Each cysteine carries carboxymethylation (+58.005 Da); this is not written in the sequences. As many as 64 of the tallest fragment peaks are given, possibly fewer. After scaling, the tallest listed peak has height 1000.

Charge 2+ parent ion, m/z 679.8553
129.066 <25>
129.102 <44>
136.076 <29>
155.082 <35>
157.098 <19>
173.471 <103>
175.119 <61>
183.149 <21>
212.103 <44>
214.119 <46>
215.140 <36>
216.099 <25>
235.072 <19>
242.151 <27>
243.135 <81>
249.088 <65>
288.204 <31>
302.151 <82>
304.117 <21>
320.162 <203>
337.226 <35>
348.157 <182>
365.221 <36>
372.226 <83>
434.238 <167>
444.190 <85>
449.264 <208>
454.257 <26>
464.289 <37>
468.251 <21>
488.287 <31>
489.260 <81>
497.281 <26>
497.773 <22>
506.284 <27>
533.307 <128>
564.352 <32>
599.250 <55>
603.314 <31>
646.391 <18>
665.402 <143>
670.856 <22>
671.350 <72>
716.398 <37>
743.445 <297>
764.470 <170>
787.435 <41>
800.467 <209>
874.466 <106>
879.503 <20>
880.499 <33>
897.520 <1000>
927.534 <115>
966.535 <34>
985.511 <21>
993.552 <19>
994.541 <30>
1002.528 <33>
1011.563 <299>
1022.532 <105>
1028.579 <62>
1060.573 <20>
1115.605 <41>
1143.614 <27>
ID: [Formyl]-YGVNPGPIVGTTR
Match probability: 85%
Alternative assignments: none
Modified residues: formylation on the N-terminus
Molecular formula: C60H95N17O19
Calculated monoisotopic mass: 1357.6990 Da
Mass error: -2.2 ppm
Bond coverage: 9 of 12
Protein match: Lamina-associated polypeptide 2, isoform alpha (TMPO, P42166)
Location: 127-139
Species: Homo sapiens
Neutral mass: 1357.696 Da
Fragment annotation: 175.119 (y1); 434.238 (y4); 533.307 (y5); 646.391 (y6); 743.445 (y7); 372.226 (y7++); 800.467 (y8); 897.520 (y9); 449.264 (y9++); 1011.563 (y10); 506.284 (y10++); 249.088 (b2); 348.157 (b3); 879.503 (y9-H2O); 880.499 (y9-NH3); 993.552 (y10-H2O); 994.541 (y10-NH3); 497.281 (y10-H2O++); 497.773 (y10-NH3++); 444.190 (b4-H2O); 599.250 (b6-NH3); 320.162 (a3); 670.856 (p-H2O++); 671.350 (p-NH3++); 129.102 (internal-GV-CO); 155.082 (internal-PG); 157.098 (internal-GV); 212.103 (internal-NP); 214.119 (internal-VN); 365.221 (internal-PGPI); 464.289 (internal-PGPIV); 136.076 (immonium Y)

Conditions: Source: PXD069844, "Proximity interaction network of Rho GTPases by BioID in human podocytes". The origin of the sample is Homo sapiens. The sample: material: immortalized podocytes, streptavidin pulldown; treatment: BioID bait Rac1; genotype: nucleotide-free mutant. The protein sample was treated with trypsin for digestion. Run on Orbitrap Fusion.